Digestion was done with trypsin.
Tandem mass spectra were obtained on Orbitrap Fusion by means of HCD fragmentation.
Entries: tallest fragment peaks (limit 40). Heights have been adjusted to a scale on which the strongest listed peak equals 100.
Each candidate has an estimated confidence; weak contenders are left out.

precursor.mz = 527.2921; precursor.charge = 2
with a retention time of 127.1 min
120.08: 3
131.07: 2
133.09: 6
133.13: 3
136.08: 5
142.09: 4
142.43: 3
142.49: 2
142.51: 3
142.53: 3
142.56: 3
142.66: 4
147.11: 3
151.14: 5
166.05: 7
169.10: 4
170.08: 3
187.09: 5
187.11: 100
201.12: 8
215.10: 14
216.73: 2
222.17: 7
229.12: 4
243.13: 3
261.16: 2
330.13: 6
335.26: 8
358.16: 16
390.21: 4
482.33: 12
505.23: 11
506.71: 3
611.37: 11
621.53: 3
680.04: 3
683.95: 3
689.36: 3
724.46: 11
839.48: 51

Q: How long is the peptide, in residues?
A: It contains 9 residues.

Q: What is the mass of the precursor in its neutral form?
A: The m/z less the proton mass (1.00728), all multiplied by 2, is 1052.570 Da.

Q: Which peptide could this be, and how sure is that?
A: DVDLEFLAK(+4.03)
Assignment confidence: confident, 99%
Runners-up: nothing close

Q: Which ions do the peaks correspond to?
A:
- 151.14: y1
- 222.17: y2
- 335.26: y3
- 482.33: y4
- 611.37: y5
- 724.46: y6
- 839.48: y7
- 215.10: b2
- 330.13: b3
- 133.13: y1-H2O
- 187.11: a2
- 201.12: internal DL-CO
- 229.12: internal DL
- 243.13: internal LE
- 261.16: internal FL
- 358.16: internal DLE
- 390.21: internal LEF
- 505.23: internal DLEF
- 120.08: imm. F

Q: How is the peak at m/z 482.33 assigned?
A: That peak, m/z 482.33, is y4: the last 4 residues (FLAK), charge 1+.

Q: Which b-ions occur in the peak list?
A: b2 and b3.

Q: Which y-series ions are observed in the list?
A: y1, y2, y3, y4, y5, y6 and y7.

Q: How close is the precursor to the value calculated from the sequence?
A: The expected m/z is 527.2919, making the error +0.4 ppm.